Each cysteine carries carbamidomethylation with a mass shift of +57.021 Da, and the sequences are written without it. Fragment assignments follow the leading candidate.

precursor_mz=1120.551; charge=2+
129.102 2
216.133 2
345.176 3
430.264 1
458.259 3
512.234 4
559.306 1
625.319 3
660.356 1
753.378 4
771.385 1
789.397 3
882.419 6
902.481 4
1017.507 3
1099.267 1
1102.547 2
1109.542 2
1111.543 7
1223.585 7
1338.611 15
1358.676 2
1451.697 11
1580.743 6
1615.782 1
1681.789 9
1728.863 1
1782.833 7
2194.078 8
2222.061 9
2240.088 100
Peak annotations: 2240.09 p+ | 1338.61 y11+ | 1451.70 y12+ | 1681.79 y14+ | 1782.83 y15+ | 1223.59 y10+ | 1111.54 p-H2O++ | 882.42 y7+ | 1580.74 y13+ | 902.48 b8+ | 512.23 y4+ | 753.38 y6+ | 789.40 b7+ | 625.32 y5+ | 458.26 b4+ | 1017.51 b9+ | 345.18 b3+ | 129.10 y1-H2O+ | 216.13 b2+ | 1358.68 b12+ | 1109.54 y9+ | 1728.86 b15+ | 1615.78 b14+ | 771.39 b7-H2O+ | 559.31 b5+ | 660.36 b6+ | 430.26 a4+
Call: SKELTTEIDNNIEQIS(fo)SYK 45%; or SKELTTEIDNNIEQISS(fo)YK 45%
The peaks do not settle the modification site.
Protein: Keratin, type I cytoskeletal 10 (KRT10, P13645) | Position in protein: 344-362

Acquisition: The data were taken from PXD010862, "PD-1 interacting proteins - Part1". The sample was taken from Mus musculus. Experimental condition: material: CD4+ effector T cells; extract: Strep-Tactin affinity purification of PD-1 complexes. The proteins were cleaved with trypsin. The peptides were measured on Orbitrap Fusion Lumos. Multiply charged fragments may be listed at their singly charged m/z, since the data were charge-deconvoluted.